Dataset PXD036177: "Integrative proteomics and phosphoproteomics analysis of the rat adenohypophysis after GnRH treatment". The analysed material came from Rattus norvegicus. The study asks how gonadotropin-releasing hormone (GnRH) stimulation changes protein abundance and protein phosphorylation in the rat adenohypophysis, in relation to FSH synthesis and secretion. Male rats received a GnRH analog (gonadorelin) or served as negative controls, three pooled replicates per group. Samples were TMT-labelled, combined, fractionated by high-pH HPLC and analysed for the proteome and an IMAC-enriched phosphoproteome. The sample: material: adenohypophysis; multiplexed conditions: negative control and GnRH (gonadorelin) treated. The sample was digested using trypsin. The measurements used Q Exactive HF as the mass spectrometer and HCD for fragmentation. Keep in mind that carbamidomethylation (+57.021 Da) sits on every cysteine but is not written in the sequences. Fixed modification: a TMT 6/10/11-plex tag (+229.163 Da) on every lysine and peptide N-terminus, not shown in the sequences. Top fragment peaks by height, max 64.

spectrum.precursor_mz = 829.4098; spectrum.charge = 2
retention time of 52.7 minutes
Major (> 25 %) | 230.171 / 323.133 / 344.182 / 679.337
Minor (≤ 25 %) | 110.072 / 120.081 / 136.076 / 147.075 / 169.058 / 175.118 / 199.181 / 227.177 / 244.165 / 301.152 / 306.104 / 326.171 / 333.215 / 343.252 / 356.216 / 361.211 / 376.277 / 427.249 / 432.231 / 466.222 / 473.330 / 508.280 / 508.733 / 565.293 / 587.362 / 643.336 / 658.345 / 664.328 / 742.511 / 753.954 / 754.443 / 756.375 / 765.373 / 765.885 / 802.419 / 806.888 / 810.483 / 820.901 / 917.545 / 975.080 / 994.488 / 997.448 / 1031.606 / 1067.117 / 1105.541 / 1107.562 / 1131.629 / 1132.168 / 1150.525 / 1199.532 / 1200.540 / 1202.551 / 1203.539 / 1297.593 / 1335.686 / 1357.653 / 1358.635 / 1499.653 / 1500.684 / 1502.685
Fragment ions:
147.075 y(1)
301.152 y(3)
664.328 y(6)
1150.525 y(11)
1297.593 y(12)
361.211 b(1)
508.280 b(2)
565.293 b(3)
994.488 b(7)
1107.562 b(8)
1357.653 b(10)
333.215 a(1)
820.901 p-NH3++
120.081 imm. F
230.171 intact tag
Proposed peptides:
1) MFGSNLDLLDPGQ plus a sodium ion in place of a proton (+21.982 Da), site not determined - 90%
Protein match: cAMP-dependent protein kinase type II-alpha regulatory subunit (Prkar2a, P12368); Species: Rattus norvegicus